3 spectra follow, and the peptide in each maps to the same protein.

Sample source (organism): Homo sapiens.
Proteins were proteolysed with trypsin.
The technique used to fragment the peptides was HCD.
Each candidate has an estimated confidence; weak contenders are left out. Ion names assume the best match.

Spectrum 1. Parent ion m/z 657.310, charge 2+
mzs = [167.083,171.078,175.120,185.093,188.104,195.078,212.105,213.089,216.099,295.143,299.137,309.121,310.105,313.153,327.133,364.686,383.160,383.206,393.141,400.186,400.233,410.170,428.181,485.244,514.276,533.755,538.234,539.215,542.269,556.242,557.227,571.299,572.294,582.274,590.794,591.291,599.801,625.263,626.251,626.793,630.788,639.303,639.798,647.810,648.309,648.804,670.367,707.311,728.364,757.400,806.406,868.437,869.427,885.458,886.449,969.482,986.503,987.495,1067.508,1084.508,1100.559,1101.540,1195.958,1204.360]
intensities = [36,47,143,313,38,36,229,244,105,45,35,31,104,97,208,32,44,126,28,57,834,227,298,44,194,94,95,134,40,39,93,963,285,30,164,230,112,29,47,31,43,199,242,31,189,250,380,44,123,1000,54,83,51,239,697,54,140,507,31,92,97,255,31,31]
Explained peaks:
  175.120 y1
  400.233 y3
  514.276 y4
  571.299 y5
  670.367 y6
  757.400 y7
  886.449 y8
  987.495 y9
  1101.540 y10
  599.801 y11++
  213.089 b2
  327.133 b3
  428.181 b4
  557.227 b5
  383.206 y3-NH3
  868.437 y8-H2O
  869.427 y8-NH3
  969.482 y9-H2O
  485.244 y9-H2O++
  1084.508 y10-NH3
  542.269 y10-H2O++
  590.794 y11-H2O++
  591.291 y11-NH3++
  195.078 b2-H2O
  309.121 b3-H2O
  310.105 b3-NH3
  410.170 b4-H2O
  539.215 b5-H2O
  626.251 b6-H2O
  185.093 a2
  299.137 a3
  400.186 a4
  648.309 parent-H2O++
  648.804 parent-NH3++
  188.104 internal NT-CO
  212.105 internal PN
  216.099 internal NT
  295.143 internal PNT-H2O
  313.153 internal PNT
Match: DPNTQ[+0.9840]SVGNPQR
Conf.: 99%
Could also be: none

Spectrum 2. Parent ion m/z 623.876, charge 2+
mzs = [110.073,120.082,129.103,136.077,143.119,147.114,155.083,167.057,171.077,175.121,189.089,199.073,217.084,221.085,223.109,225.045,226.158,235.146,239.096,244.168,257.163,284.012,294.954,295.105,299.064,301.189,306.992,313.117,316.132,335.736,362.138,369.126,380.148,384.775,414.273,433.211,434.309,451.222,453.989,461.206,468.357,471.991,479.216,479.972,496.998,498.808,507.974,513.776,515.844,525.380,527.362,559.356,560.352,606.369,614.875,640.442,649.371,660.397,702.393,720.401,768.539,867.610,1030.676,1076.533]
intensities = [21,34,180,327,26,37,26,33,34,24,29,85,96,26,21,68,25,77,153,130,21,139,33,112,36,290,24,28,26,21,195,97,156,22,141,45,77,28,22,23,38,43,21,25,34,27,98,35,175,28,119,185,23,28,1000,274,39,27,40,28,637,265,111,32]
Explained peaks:
  147.114 y1
  244.168 y2
  301.189 y3
  414.273 y4
  527.362 y5
  640.442 y6
  768.539 y7
  384.775 y7++
  867.610 y8
  434.309 y8++
  1030.676 y9
  515.844 y9++
  559.356 y10++
  217.084 b2
  380.148 b3
  479.216 b4
  720.401 b6
  129.103 y1-H2O
  226.158 y2-H2O
  199.073 b2-H2O
  362.138 b3-H2O
  461.206 b4-H2O
  702.393 b6-H2O
  189.089 a2
  451.222 a4
  614.875 parent-H2O++
  155.083 internal GP
  468.357 internal KLLI
  136.077 Y immonium
Match: ESYVKLLIGPK
Conf.: 99%
Could also be: none

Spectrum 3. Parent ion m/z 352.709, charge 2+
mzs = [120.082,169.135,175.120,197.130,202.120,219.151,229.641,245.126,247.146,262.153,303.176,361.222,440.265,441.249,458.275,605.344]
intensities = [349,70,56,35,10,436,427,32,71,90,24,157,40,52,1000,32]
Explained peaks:
  175.120 y1
  262.153 y2
  361.222 y3
  458.275 y4
  229.641 y4++
  605.344 y5
  303.176 y5++
  247.146 b2
  245.126 y2-NH3
  440.265 y4-H2O
  441.249 y4-NH3
  219.151 a2
  169.135 internal PV-CO
  197.130 internal PV
  120.082 F immonium
Match: VFPVSR
Conf.: 99%
Could also be: none

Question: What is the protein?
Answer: GTPase Era, mitochondrial (ERAL1, O75616).

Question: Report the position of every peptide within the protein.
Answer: VFPVSR (138-143), DPNTQSVGNPQR (285-296), ESYVKLLIGPK (394-404).

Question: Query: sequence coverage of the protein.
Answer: Sequence coverage: 29/437 residues, 7%.